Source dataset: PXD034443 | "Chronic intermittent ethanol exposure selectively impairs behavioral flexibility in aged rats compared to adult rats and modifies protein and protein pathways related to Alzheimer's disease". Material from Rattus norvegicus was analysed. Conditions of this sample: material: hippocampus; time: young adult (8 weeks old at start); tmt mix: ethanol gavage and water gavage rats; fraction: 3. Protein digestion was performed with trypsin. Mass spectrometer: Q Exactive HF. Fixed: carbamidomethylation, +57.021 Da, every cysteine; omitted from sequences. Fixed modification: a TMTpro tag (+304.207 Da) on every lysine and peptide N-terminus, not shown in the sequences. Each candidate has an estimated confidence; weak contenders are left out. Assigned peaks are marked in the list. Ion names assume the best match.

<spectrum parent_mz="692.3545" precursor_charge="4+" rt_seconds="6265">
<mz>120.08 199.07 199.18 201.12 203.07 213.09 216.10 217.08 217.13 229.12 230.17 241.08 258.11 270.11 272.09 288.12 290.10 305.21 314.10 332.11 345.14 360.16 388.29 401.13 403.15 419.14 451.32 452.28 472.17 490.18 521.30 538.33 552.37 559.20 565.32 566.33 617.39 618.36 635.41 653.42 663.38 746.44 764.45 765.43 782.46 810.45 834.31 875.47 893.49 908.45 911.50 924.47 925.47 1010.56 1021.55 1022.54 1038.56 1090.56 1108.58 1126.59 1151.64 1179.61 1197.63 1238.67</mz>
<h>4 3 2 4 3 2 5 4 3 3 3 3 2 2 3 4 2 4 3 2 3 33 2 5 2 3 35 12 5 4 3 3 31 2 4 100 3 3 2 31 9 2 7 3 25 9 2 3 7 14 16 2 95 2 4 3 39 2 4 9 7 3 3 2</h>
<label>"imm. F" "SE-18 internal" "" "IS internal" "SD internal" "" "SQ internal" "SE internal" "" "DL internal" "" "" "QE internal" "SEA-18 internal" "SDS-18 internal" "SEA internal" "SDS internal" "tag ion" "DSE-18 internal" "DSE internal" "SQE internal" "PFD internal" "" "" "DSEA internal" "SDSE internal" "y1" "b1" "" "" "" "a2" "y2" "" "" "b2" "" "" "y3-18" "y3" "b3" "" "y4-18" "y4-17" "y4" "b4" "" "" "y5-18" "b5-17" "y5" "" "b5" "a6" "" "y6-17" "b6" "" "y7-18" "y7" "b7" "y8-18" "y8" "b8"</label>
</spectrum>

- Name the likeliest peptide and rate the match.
  * FNPFDLISDSEASQEETTK, probability 99%

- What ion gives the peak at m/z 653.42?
  The signal at m/z 653.42 is annotated y3: the last 3 residues (TTK), charge 1+.

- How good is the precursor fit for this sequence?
  Computed m/z 692.3546, giving -0.1 ppm error.

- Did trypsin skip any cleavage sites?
  None.